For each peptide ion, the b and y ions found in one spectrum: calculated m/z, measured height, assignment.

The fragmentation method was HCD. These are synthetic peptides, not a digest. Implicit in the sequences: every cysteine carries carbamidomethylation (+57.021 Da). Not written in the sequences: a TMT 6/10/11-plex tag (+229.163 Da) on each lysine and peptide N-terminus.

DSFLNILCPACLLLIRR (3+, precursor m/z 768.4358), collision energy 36
ion at 175.119, 31 [y1]
ion at 279.198, 1 [y4 2+]
ion at 331.220, 2 [y2]
ion at 335.740, 2 [y5 2+]
ion at 345.197, 10 [b1]
ion at 392.282, 4 [y6 2+]
ion at 432.229, 6 [b2]
ion at 444.304, 3 [y3]
ion at 472.297, 3 [y7 2+]
ion at 556.342, 22 [y9 2+]
ion at 557.388, 3 [y4]
ion at 579.298, 29 [b3]
ion at 636.357, 13 [y10 2+]
ion at 670.472, 5 [y5]
ion at 692.382, 27 [b4]
ion at 692.899, 6 [y11 2+]
ion at 749.441, 6 [y12 2+]
ion at 783.556, 3 [y6]
ion at 806.425, 100 [b5]
ion at 863.005, 4 [y14 2+]
ion at 919.509, 52 [b6]
ion at 936.539, 4 [y15 2+]
ion at 943.587, 5 [y7]
ion at 980.055, 20 [y16 2+]
ion at 1014.624, 3 [y8]
ion at 1032.593, 29 [b7]
ion at 1065.094, 14 [b16 2+]
ion at 1111.677, 25 [y9]
ion at 1192.623, 14 [b8]
ion at 1271.708, 12 [y10]
ion at 1384.792, 3 [y11]

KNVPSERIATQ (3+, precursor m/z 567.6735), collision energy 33
ion at 147.076, 14 [y1]
ion at 248.124, 12 [y2]
ion at 294.218, 14 [b1 2+]
ion at 351.239, 34 [b2 2+]
ion at 400.773, 100 [b3 2+]
ion at 449.300, 1 [b4 2+]
ion at 451.241, 6 [y8 2+]
ion at 492.816, 3 [b5 2+]
ion at 557.337, 12 [b6 2+]
ion at 587.428, 1 [b1]
ion at 588.346, 4 [y5]
ion at 635.388, 2 [b7 2+]
ion at 691.930, 1 [b8 2+]
ion at 701.471, 2 [b2]
ion at 717.389, 1 [y6]
ion at 727.448, 3 [b9 2+]
ion at 777.972, 3 [b10 2+]
ion at 800.539, 3 [b3]
ion at 804.421, 3 [y7]
ion at 901.474, 49 [y8]
ion at 1000.542, 3 [y9]
ion at 1114.585, 3 [y10]

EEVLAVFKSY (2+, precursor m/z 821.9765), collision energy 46
ion at 359.213, 36 [b1]
ion at 488.255, 100 [b2]
ion at 587.324, 68 [b3]
ion at 626.371, 11 [y3]
ion at 700.408, 64 [b4]
ion at 771.445, 53 [b5]
ion at 773.440, 12 [y4]
ion at 870.513, 12 [b6]
ion at 872.508, 4 [y5]
ion at 943.545, 4 [y6]
ion at 1017.582, 2 [b7]
ion at 1056.629, 2 [y7]

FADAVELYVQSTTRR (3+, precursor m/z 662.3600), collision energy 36
ion at 175.119, 36 [y1]
ion at 267.161, 2 [y4 2+]
ion at 310.677, 3 [y5 2+]
ion at 331.220, 1 [y2]
ion at 374.707, 5 [y6 2+]
ion at 377.239, 9 [b1]
ion at 424.241, 9 [y7 2+]
ion at 448.276, 4 [b2]
ion at 505.773, 8 [y8 2+]
ion at 533.315, 3 [y4]
ion at 562.315, 25 [y9 2+]
ion at 563.303, 41 [b3]
ion at 620.347, 10 [y5]
ion at 626.836, 4 [y10 2+]
ion at 634.340, 49 [b4]
ion at 676.370, 4 [y11 2+]
ion at 711.889, 40 [y12 2+]
ion at 733.408, 44 [b5]
ion at 748.406, 12 [y6]
ion at 769.402, 7 [y13 2+]
ion at 804.921, 15 [y14 2+]
ion at 847.474, 9 [y7]
ion at 862.451, 100 [b6]
ion at 905.980, 17 [b14 2+]
ion at 975.535, 46 [b7]
ion at 1010.538, 7 [y8]
ion at 1123.622, 3 [y9]
ion at 1138.598, 16 [b8]
ion at 1237.667, 6 [b9]
ion at 1252.664, 2 [y10]
ion at 1365.725, 1 [b10]

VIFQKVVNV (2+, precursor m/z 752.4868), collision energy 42
ion at 232.129, 3 [y2]
ion at 329.239, 100 [b1]
ion at 442.323, 50 [b2]
ion at 537.857, 56 [b5 2+]
ion at 587.392, 30 [b6 2+]
ion at 589.391, 24 [b3]
ion at 636.926, 11 [b7 2+]
ion at 693.947, 7 [b8 2+]
ion at 717.450, 22 [b4]
ion at 787.524, 8 [y5]
ion at 915.582, 4 [y6]
ion at 1062.651, 6 [y7]
ion at 1175.735, 5 [y8]

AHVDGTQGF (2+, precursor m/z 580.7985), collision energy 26
ion at 166.086, 13 [y1]
ion at 223.108, 10 [y2]
ion at 301.207, 4 [b1]
ion at 326.684, 9 [b4 2+]
ion at 351.166, 15 [y3]
ion at 355.195, 14 [b5 2+]
ion at 405.719, 30 [b6 2+]
ion at 438.266, 16 [b2]
ion at 452.214, 4 [y4]
ion at 469.748, 100 [b7 2+]
ion at 498.259, 92 [b8 2+]
ion at 509.235, 3 [y5]
ion at 537.335, 28 [b3]
ion at 624.262, 4 [y6]
ion at 652.362, 30 [b4]
ion at 709.383, 19 [b5]
ion at 723.331, 4 [y7]
ion at 810.431, 60 [b6]
ion at 938.489, 13 [b7]